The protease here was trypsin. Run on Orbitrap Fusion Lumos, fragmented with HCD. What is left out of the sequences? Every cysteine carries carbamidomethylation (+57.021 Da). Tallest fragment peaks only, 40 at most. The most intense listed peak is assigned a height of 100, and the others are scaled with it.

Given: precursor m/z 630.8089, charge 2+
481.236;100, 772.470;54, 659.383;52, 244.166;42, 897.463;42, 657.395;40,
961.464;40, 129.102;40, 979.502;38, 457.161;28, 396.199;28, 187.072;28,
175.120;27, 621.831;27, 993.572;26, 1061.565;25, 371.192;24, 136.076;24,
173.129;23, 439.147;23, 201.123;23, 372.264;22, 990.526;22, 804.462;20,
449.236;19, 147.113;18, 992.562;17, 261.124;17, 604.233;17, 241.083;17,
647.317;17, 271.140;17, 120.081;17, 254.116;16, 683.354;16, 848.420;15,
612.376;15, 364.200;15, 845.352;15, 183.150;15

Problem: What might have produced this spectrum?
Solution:
1) [-17.0265]-QEDTFDAVKPK: 99%

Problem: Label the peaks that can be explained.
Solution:
  120.081 immonium F
  129.102 y1-18
  147.113 y1
  241.083 b2
  244.166 y2
  372.264 y3
  439.147 b4-18
  457.161 b4
  604.233 b5
  657.395 y6
  804.462 y7

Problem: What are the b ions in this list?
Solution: b2, b4 and b5.

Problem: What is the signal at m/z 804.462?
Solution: That peak, m/z 804.462, is y7: the last 7 residues (FDAVKPK), charge 1+.

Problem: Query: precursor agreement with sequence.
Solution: Error -0.1 ppm vs. calculated m/z 630.8090.